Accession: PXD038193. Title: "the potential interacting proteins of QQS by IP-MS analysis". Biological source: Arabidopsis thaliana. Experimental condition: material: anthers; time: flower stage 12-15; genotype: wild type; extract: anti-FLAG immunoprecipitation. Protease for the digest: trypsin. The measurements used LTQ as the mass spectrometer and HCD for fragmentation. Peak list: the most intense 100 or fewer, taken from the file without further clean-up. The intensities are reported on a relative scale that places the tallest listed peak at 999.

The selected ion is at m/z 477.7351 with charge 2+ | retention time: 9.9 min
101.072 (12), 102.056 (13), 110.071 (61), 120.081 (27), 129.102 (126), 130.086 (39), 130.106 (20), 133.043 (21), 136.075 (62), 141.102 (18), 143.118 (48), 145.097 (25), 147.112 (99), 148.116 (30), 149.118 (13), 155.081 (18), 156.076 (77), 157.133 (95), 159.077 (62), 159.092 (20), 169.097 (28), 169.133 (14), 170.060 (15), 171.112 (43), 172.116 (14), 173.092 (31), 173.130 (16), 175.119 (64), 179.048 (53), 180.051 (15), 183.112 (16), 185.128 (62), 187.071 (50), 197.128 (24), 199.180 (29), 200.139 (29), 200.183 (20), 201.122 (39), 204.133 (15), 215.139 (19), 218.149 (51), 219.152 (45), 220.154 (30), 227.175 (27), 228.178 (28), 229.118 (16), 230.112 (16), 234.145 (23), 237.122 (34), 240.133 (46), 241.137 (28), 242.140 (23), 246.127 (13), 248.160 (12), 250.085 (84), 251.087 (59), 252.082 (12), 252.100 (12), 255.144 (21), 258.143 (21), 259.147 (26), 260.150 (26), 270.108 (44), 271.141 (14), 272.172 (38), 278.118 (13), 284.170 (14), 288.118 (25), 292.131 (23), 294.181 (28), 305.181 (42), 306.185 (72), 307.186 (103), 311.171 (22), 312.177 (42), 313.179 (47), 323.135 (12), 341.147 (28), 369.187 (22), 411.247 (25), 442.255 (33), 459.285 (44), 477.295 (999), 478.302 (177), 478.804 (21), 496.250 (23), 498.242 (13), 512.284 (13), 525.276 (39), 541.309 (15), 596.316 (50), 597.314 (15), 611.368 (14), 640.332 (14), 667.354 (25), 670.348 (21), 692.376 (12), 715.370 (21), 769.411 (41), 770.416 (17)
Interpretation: DATAAGVNVH
Estimated confidence: 99%
Modifications: none
Theoretical neutral mass: 953.4567 Da
Precursor mass error: -1.1 ppm
Matched intensity: 12%
Bonds covered: 7 of 9
Precursor neutral mass: 953.456 Da
Termini: one end was not made by the enzyme
Order not fixed by the main ion series: D1-A2, G6-V7
Annotated peaks:
y1: 156.076
y2: 255.144
y3: 369.187
y5: 525.276
y6: 596.316
y7: 667.354
b2: 187.071
b3: 288.118
b3-H2O: 270.108
b4-H2O: 341.147
a2: 159.077
imm(H): 110.071
y6+i: 597.314